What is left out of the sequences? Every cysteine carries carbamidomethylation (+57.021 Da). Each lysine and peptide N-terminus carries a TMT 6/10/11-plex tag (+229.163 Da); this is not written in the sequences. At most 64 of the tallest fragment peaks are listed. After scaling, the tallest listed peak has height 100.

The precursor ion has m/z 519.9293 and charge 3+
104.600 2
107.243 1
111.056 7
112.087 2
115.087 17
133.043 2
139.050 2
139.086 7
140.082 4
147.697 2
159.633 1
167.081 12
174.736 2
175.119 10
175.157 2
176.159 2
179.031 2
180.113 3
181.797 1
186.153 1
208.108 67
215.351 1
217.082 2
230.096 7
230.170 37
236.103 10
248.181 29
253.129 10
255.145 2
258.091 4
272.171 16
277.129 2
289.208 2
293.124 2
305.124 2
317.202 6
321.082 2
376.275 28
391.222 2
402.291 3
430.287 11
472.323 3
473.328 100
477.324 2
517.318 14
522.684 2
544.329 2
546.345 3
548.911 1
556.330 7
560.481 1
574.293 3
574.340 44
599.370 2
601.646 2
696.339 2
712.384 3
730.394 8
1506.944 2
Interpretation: none found

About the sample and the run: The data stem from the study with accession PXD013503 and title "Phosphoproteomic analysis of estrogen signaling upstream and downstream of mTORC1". The sample under study is from Homo sapiens. Recorded for this sample: strain: MCF-7; material: cells; mixed conditions: estrogen; estrogen plus rapamycin. Which instrument? Q Exactive.